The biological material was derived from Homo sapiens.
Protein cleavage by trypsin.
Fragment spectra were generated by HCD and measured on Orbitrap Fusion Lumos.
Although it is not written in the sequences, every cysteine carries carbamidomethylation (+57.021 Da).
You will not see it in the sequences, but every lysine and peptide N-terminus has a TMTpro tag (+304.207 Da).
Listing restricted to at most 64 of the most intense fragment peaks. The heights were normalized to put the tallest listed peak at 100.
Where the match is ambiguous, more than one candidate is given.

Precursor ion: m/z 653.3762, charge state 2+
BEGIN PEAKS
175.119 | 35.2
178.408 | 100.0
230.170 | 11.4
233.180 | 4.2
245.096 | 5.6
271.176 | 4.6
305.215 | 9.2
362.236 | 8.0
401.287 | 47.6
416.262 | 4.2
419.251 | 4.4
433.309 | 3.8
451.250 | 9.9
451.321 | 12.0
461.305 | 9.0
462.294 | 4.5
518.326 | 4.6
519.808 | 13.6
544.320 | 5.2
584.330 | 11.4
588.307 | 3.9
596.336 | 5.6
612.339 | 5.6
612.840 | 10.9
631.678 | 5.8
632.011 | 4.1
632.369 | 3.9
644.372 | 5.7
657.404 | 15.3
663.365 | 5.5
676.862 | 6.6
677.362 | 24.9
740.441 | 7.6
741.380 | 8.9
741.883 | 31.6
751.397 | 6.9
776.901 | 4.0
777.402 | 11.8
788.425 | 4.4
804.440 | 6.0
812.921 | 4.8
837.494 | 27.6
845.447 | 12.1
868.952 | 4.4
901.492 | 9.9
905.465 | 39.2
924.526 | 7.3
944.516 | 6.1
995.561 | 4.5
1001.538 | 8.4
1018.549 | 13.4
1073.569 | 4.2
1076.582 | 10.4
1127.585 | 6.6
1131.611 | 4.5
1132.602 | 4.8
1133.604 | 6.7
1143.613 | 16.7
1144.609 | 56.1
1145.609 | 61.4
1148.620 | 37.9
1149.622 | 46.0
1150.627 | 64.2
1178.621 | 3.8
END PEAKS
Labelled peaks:
y1 +R: 175.12
y3 +LI: 401.29
y8: 788.43
y9 +G: 845.45
y10 +V: 944.52
b1 +G: 362.24
b2 +V: 461.31
b3 +G: 518.33
b5 +GG: 632.37
b8 +SAD: 905.47
b9 +L: 1018.55
y2-17: 271.18
a2: 433.31
prec-18^2+: 644.37
cleaved tag: 305.22
Possible peptides:
#1 GVGGGSADLIR (0.99)
Modifications: only the fixed ones | Calculated mass: 1304.7373 Da | Precursor mass error: +0.4 ppm | Backbone bonds with an ion: 7 of 10 | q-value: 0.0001 | Protein's organism: Homo sapiens